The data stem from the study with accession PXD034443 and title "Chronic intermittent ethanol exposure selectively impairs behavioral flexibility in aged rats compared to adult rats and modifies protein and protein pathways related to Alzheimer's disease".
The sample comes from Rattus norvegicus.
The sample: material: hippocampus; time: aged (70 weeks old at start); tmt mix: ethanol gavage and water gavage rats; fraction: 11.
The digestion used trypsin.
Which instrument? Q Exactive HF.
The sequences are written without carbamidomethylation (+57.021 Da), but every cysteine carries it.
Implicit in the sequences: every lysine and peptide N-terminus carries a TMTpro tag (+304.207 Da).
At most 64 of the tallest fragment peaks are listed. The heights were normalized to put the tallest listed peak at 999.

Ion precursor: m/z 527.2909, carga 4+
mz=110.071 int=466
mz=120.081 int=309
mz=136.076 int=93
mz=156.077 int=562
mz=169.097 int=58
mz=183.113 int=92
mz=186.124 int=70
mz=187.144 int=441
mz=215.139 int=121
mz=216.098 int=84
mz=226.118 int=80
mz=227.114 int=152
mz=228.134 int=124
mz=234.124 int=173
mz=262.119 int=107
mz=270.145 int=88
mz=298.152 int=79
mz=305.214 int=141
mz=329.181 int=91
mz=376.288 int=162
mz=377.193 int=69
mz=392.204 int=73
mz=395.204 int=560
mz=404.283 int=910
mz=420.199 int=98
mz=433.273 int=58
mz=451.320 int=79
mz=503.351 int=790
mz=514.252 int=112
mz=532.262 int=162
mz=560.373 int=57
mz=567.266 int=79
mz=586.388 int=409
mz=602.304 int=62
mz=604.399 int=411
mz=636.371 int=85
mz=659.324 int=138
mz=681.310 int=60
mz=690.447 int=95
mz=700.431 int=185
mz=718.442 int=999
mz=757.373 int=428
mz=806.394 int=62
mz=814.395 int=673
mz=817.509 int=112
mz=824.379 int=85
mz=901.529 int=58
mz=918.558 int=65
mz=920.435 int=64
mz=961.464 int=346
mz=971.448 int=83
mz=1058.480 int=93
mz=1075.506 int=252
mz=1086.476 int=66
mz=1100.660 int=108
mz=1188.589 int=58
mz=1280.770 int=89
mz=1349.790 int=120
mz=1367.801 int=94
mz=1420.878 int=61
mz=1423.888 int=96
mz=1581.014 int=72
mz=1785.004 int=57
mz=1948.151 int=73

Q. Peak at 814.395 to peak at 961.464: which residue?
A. The distance between the peaks is 147.069, which fits the residue mass of phenylalanine (F), 147.068.

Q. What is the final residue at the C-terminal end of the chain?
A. Histidine (H).

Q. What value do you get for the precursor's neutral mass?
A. With 1.00728 as the proton mass, (m/z − 1.00728) × 4 = 2105.134 Da.

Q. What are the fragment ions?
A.
- y1, 156.077
- y2, 227.114
- y3, 298.152
- y4, 395.204
- y5, 532.262
- y7, 757.373
- y8, 814.395
- y9, 961.464
- y10, 1075.506
- y11, 1188.589
- b1, 404.283
- b2, 503.351
- b3, 604.399
- b4, 718.442
- b5, 817.509
- b6, 918.558
- y4-H2O, 377.193
- y10-NH3, 1058.480
- b3-H2O, 586.388
- b4-H2O, 700.431
- b6-NH3, 901.529
- a1, 376.288
- a4, 690.447
- int PA, 169.097
- int TL-CO, 187.144
- int TL, 215.139
- int TN, 216.098
- int PQ, 226.118
- int LN, 228.134
- int NF-CO, 234.124
- int NF, 262.119
- int TLN, 329.181
- int GPQH, 420.199
- int PQHPAA, 602.304
- immonium H, 110.071
- immonium F, 120.081
- tag ion, 305.214

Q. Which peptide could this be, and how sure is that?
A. VVTNVTLNFGPQHPAAH [very high]

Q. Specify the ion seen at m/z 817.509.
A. m/z 817.509 represents b5, namely the first 5 residues (VVTNV), charge 1+.